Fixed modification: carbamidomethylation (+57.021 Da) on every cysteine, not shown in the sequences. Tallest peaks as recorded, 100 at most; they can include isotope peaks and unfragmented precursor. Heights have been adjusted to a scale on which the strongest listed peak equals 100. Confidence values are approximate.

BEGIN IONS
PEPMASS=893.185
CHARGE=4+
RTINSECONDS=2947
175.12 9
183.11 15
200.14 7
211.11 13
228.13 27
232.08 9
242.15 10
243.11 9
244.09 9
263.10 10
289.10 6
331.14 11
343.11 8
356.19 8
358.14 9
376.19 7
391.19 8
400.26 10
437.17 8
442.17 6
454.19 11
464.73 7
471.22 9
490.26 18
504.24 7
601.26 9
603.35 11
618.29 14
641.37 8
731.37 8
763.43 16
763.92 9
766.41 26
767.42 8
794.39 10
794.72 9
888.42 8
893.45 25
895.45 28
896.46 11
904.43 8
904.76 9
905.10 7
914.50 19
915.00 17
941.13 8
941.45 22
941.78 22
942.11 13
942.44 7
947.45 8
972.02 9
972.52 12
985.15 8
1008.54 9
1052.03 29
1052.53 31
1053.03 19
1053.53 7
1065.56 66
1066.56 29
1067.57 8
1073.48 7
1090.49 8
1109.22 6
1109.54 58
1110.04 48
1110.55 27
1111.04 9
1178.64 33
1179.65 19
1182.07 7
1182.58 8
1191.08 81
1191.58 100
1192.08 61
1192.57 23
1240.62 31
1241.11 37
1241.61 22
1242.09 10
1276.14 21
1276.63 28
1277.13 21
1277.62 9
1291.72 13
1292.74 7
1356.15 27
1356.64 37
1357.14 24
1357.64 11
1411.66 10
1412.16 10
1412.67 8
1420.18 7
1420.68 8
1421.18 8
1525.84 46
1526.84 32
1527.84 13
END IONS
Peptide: LNQDFLQCAVYDCDSSKPHLIGIEYIVSER (confident, 99%)
Modified residues: only the fixed ones
Elemental formula: C156H241N41O51S2
Intensity explained: 88%
Bonds covered: 24 of 29
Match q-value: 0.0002
Order taken from the database: L1-N2, S15-K17, P18-H19, S28-E29
Matched peaks: 175.12 [y1], 200.14 [a2], 211.11 [b2-NH3], 228.13 [b2], 232.08 [int. CA], 242.15 [int. LQ], 243.11 [int. NQ], 244.09 [int. QD], 263.10 [int. DF], 289.10 [int. QC], 331.14 [int. CAV], 356.19 [b3], 358.14 [int. NQD], 376.19 [int. DFL], 391.19 [y3], 454.19 [b4-NH3], 471.22 [b4], 490.26 [y4], 504.24 [int. QDFL], 601.26 [b5-NH3], 603.35 [y5], 618.29 [b5], 731.37 [b6], 763.43 [y13++], 763.92 [y13++ isotope], 766.41 [y6], 794.39 [y20+++], 794.72 [y20+++ isotope], 895.45 [y7], 896.46 [y7 isotope], 904.43 [y23+++], 904.76 [y23+++ isotope], 905.10 [y23+++ 2nd isotope], 914.50 [y16++], 915.00 [y16++ isotope], 972.02 [y17++], 972.52 [y17++ isotope], 1008.54 [y8], 1052.03 [y18++], 1052.53 [y18++ isotope], 1053.03 [y18++ 2nd isotope], 1053.53 [y18++ 3rd isotope], 1065.56 [y9], 1066.56 [y9 isotope], 1067.57 [y9 2nd isotope], 1073.48 [b9-NH3], 1090.49 [b9], 1109.54 [y19++], 1110.04 [y19++ isotope], 1110.55 [y19++ 2nd isotope], 1111.04 [y19++ 3rd isotope], 1178.64 [y10], 1179.65 [y10 isotope], 1182.07 [y20-H2O++], 1182.58 [y20-H2O++ isotope], 1191.08 [y20++], 1191.58 [y20++ isotope], 1192.08 [y20++ 2nd isotope], 1192.57 [y20++ 3rd isotope], 1240.62 [y21++], 1241.11 [y21++ isotope], 1241.61 [y21++ 2nd isotope], 1276.14 [y22++], 1276.63 [y22++ isotope], 1277.13 [y22++ 2nd isotope], 1277.62 [y22++ 3rd isotope], 1291.72 [y11], 1292.74 [y11 isotope], 1356.15 [y23++], 1356.64 [y23++ isotope], 1357.14 [y23++ 2nd isotope], 1357.64 [y23++ 3rd isotope], 1411.66 [y24-NH3++], 1412.16 [y24-NH3++ isotope], 1412.67 [y24-NH3++ 2nd isotope], 1420.18 [y24++], 1420.68 [y24++ isotope], 1421.18 [y24++ 2nd isotope], 1525.84 [y13], 1526.84 [y13 isotope], 1527.84 [y13 2nd isotope]

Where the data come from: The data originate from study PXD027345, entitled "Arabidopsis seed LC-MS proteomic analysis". This sample is of Arabidopsis thaliana origin. Sample conditions: strain: Columbia-0; material: germinating seeds; genotype: wild type; extract: total protein, chloroform/methanol precipitation, tryptic digest. Digestion protease: trypsin. MS2 spectra: HCD, acquired on Q Exactive HF.